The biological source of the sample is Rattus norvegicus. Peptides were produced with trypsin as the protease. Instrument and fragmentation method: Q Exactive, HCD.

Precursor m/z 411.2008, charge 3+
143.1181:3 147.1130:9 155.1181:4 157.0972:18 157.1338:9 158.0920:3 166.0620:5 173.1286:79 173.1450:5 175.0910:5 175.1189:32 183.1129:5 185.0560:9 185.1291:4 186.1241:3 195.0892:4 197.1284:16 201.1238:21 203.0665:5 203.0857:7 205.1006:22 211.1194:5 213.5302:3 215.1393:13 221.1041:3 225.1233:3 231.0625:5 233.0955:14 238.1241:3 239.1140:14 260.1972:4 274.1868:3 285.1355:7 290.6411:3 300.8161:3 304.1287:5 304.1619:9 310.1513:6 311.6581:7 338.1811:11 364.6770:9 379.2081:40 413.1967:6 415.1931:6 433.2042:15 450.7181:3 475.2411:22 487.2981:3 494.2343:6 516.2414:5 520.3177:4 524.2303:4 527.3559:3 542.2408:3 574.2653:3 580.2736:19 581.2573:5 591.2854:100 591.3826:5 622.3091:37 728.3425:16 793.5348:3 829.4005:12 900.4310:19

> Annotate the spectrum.
y1-NH3 at 158.0920; a2 at 173.1286; internal MA-CO at 175.0910; y1 at 175.1189; b2-H2O at 183.1129; b2 at 201.1238; internal MA at 203.0857; internal TM-CO at 205.1006; internal TH-CO at 211.1194; internal TH-H2O at 221.1041; internal TM at 233.0955; internal TH at 239.1140; y8^3 at 300.8161; internal ATH at 310.1513; y6^2 at 364.6770; y3 at 379.2081; y7^2 at 415.1931; y8^2 at 450.7181; y4 at 494.2343; y9^2 at 516.2414; y5-NH3 at 574.2653; y5 at 591.2854; y6 at 728.3425; y7 at 829.4005; y8 at 900.4310

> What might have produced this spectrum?
VTMATHPDGFR (confidence 99%)